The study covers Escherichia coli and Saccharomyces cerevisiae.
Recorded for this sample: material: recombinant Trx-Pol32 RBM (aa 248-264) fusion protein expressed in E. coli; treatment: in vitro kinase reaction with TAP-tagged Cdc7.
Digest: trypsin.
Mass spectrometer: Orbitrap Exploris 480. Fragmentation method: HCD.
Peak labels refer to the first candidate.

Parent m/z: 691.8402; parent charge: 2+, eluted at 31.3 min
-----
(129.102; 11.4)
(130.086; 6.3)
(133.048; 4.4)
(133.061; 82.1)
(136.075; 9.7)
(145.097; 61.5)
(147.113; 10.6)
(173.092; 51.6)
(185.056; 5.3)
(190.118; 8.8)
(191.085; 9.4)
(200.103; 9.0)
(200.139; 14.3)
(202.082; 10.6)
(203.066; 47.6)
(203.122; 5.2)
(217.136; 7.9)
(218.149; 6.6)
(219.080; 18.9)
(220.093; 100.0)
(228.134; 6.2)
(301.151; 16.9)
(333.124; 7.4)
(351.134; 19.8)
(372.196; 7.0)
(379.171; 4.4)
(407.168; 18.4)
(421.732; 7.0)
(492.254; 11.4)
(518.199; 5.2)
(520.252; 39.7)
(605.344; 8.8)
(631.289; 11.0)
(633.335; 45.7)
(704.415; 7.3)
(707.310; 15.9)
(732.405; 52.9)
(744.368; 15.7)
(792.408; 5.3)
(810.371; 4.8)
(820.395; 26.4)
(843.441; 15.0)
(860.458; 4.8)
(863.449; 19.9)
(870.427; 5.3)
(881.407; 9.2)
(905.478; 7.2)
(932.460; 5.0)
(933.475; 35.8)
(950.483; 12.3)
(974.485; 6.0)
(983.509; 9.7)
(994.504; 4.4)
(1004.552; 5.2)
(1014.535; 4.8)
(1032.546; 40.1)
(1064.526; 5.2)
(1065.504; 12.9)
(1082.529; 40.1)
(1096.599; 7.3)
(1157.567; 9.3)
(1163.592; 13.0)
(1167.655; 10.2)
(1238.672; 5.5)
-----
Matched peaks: y1 at 133.061, a2 at 145.097, b2 at 173.092, internal-MS-28 at 191.085, internal-AQ at 200.103, y2-18 at 202.082, y2-17 at 203.066, internal-MS at 219.080, y2 at 220.093, b3 at 301.151, y3-18 at 333.124, y3 at 351.134, internal-PGDH at 407.168, internal-PGDHI at 520.252, internal-PGDHIL at 633.335, b7 at 707.310, b8 at 820.395, a9 at 905.478, b9 at 933.475, a10 at 1004.552, b10-18 at 1014.535, b10 at 1032.546, y10-18 at 1064.526, y10-17 at 1065.504, y10 at 1082.529, b11 at 1163.592
What it could be:
1) TAQPGDHILVMSN: 99%
Modifications: none
Monoisotopic mass: 1381.6660 Da
Error: -0.1 ppm
Explained intensity: 67%
Bonds covered: 8 of 12
Protein match: UDP-N-acetylmuramate--L-alanyl-gamma-D-glutamyl-meso-2,6-diaminoheptandioate ligase (mpl, P37773)
Location: 423-435
Taxon: Escherichia coli
Neutral mass: 1381.666 Da
Residues whose order the peaks leave open: T1-A2, P4-H7